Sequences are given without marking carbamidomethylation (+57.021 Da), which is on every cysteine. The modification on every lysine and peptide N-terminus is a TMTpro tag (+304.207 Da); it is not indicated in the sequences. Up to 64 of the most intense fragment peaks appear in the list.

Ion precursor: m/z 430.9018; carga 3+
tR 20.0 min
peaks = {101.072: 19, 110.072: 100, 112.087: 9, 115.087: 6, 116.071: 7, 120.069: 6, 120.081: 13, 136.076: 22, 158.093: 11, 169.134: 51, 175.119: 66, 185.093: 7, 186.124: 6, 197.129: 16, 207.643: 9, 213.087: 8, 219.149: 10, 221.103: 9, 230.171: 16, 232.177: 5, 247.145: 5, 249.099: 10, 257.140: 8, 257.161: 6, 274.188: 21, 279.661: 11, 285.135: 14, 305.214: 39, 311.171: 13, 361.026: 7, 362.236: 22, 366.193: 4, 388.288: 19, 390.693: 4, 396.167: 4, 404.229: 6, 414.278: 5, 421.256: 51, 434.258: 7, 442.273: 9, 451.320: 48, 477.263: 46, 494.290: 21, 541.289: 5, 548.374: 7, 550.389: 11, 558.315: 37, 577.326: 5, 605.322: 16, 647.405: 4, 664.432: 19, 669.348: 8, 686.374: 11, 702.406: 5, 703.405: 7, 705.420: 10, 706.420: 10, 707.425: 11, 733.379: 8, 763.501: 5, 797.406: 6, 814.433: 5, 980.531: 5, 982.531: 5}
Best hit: GDQQHFVR
Assignment confidence: firm
Cleavages seen: 7 of 7 | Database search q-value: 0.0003 | Order taken from the database: none
Peak assignments: 101.072 (imm Q); 110.072 (imm H); 112.087 (imm R-NH3); 120.081 (imm F); 158.093 (y1-NH3); 175.119 (y1); 219.149 (int(FV-CO)); 247.145 (int(FV)); 257.140 (int(HF-CO)); 257.161 (y2-NH3); 274.188 (y2); 279.661 (y4^2+); 285.135 (int(HF)); 305.214 (cleaved tag); 362.236 (b1); 404.229 (y3-NH3); 421.256 (y3); 477.263 (b2); 541.289 (y4-NH3); 558.315 (y4); 577.326 (a3); 605.322 (b3); 669.348 (y5-NH3); 686.374 (y5); 733.379 (b4); 797.406 (y6-NH3); 814.433 (y6)

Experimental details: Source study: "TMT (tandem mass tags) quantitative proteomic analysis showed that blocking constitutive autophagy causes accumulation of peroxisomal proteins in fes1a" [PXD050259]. The sample originates from Arabidopsis thaliana. Sample conditions: material: seedlings; medium: MS solid medium. Enzymatic digestion was performed using trypsin. Acquired on Q Exactive HF with HCD.